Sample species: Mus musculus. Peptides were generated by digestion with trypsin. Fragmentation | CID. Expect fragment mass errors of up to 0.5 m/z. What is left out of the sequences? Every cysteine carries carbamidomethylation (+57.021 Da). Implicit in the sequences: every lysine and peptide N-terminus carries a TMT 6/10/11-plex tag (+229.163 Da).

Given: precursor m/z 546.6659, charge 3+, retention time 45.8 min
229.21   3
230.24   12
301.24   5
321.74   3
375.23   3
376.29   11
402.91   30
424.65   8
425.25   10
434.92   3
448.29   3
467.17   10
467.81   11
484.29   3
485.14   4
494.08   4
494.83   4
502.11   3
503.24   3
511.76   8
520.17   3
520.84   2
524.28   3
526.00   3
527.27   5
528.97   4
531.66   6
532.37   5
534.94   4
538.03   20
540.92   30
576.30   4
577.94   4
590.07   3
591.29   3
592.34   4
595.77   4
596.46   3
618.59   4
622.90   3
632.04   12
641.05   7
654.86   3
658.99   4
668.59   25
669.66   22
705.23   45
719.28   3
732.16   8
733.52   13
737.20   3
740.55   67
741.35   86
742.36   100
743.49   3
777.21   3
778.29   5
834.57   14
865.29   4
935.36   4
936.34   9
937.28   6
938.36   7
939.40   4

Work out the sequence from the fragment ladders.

A neutral mass of 1636.976 Da follows from the precursor at m/z 546.6659 with charge 3+.

The b-ion series, read from the N-terminus, with a start of 1.007 (one proton):
b1 301.24: +300.23 = A with the terminal +229.16
b2 448.29: +147.05 = F
b3 576.30: +128.01 = Q
b4 705.23: +128.93 = E
b5 834.57: +129.34 = E
From the final b ion to the whole peptide (MH+ minus water): 785.40 = an unread stretch

These steps get as far as AFQEE[785.40], leaving the gaps open.

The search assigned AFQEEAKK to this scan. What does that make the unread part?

AK[+229.1629]K[+229.1629] accounts for the 785.40 gap (calc. 785.553).
Peptide mass: 1636.976 Da (calculated).

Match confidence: high
Assigned peaks: 301.24 b1; 376.29 y1; 402.91 y3 2+; 448.29 b2; 467.81 y4 2+; 540.92 parent-H2O 3+; 576.30 b3; 632.04 b7 2+; 705.23 b4; 733.52 y2; 834.57 b5